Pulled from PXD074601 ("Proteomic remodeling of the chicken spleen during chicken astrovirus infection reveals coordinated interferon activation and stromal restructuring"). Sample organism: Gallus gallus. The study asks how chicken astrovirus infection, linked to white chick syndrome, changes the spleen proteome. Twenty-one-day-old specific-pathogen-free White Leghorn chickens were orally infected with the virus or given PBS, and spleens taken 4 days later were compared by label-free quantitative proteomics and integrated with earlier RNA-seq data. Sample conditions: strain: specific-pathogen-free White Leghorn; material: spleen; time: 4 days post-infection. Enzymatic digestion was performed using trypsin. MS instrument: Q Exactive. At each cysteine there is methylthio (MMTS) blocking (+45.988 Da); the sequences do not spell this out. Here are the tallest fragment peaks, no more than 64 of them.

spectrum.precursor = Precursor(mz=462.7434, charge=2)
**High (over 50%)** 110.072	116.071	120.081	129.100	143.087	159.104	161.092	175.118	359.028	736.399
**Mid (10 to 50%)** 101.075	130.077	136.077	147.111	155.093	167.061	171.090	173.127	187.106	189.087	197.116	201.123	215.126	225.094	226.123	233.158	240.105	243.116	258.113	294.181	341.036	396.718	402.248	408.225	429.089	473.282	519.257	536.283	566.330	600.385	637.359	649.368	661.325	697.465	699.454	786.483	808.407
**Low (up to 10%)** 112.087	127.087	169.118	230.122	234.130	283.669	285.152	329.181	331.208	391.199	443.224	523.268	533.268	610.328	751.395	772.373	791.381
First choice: STSIQNFK (99%)
Modifications: none
Elemental formula: C40H65N11O14
Theoretical neutral mass: 923.4712 Da
Mass error: +1.1 ppm
Matched intensity: 31%
Bond coverage: 6 of 7
Neutral mass: 923.472 Da
Order not shown by the fragments: S1-T2
Peak labels:
120.081  imm F
129.100  y1-H2O
147.111  y1
161.092  a2
189.087  b2
294.181  y2
329.181  int(SIQ)
391.199  y3-NH3
408.225  y3
443.224  int(SIQN)
519.257  y4-NH3
536.283  y4
649.368  y5
736.399  y6